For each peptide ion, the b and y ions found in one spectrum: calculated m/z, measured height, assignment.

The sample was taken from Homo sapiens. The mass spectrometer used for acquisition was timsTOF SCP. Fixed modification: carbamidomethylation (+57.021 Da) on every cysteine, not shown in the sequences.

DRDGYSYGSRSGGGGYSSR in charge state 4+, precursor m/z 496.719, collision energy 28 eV
349.183, int 999 = y3
387.162, int 635 = b3
444.184, int 889 = b4
492.236, int 110 = y10²⁺
512.246, int 279 = y4
564.263, int 474 = y12²⁺
569.268, int 390 = y5
579.252, int 500 = b10²⁺
607.247, int 169 = b5
626.289, int 406 = y6
645.795, int 432 = y13²⁺
689.311, int 322 = y14²⁺
694.279, int 643 = b6
736.811, int 313 = b15²⁺
827.364, int 474 = y9

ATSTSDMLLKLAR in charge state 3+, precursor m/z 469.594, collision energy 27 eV
246.156, int 285 = y2
359.240, int 240 = y3
422.775, int 502 = y7²⁺
448.204, int 251 = b5
480.289, int 263 = y8²⁺
487.335, int 645 = y4
523.805, int 594 = y9²⁺
574.329, int 348 = y10²⁺
600.419, int 451 = y5
617.845, int 999 = y11²⁺
668.369, int 497 = y12²⁺
713.503, int 166 = y6
844.544, int 263 = y7
959.571, int 177 = y8
1046.603, int 51 = y9

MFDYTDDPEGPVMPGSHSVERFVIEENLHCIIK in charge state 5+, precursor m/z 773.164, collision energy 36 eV
260.197, int 619 = y2
279.116, int 559 = b2
394.143, int 630 = b3
533.312, int 666 = y4
557.206, int 547 = b4
658.254, int 416 = b5
670.370, int 999 = y5
684.371, int 844 = y11²⁺
835.956, int 606 = y13²⁺
888.308, int 511 = b7
897.497, int 119 = y7
993.527, int 404 = y16²⁺
1026.540, int 511 = y8
1182.610, int 488 = y20²⁺
1268.667, int 285 = y10
1498.587, int 107 = b13

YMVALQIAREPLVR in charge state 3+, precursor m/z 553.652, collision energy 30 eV
274.187, int 202 = y2
295.111, int 350 = b2
394.180, int 423 = b3
465.217, int 197 = b4
477.298, int 418 = y8²⁺
484.324, int 295 = y4
541.327, int 44 = y9²⁺
578.301, int 118 = b5
597.870, int 320 = y10²⁺
613.367, int 221 = y5
633.388, int 743 = y11²⁺
682.922, int 999 = y12²⁺
748.443, int 369 = y13²⁺
840.505, int 192 = y7
1081.648, int 177 = y9

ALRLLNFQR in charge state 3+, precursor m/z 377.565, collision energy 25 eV
303.178, int 177 = y2
341.224, int 541 = b6²⁺
341.230, int 654 = b3
395.732, int 84 = y6²⁺
450.246, int 999 = y3
454.314, int 831 = b4
473.783, int 887 = y7²⁺
530.325, int 971 = y8²⁺
564.289, int 635 = y4
567.398, int 420 = b5
677.373, int 411 = y5
681.441, int 345 = b6
790.457, int 523 = y6

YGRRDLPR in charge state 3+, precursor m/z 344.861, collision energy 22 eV
267.151, int 614 = b4²⁺
272.172, int 526 = y2
324.664, int 535 = b5²⁺
377.193, int 999 = b3
385.256, int 570 = y3
500.283, int 447 = y4

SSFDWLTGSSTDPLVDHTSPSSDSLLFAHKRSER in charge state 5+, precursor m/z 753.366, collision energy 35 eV
304.162, int 756 = y2
322.140, int 514 = b3
338.198, int 551 = y5²⁺
391.194, int 458 = y3
406.728, int 803 = y6²⁺
437.167, int 579 = b4
442.246, int 999 = y7²⁺
515.781, int 570 = y8²⁺
547.295, int 327 = y4
572.323, int 308 = y9²⁺
623.246, int 775 = b5
628.865, int 598 = y10²⁺
672.381, int 467 = y11²⁺
675.390, int 187 = y5
729.894, int 924 = y12²⁺
736.330, int 756 = b6
773.410, int 747 = y13²⁺
812.449, int 625 = y6
816.926, int 345 = y14²⁺
837.378, int 448 = b7
865.453, int 775 = y15²⁺
894.399, int 243 = b8
908.969, int 747 = y16²⁺
959.492, int 448 = y17²⁺
981.431, int 233 = b9
1028.022, int 616 = y18²⁺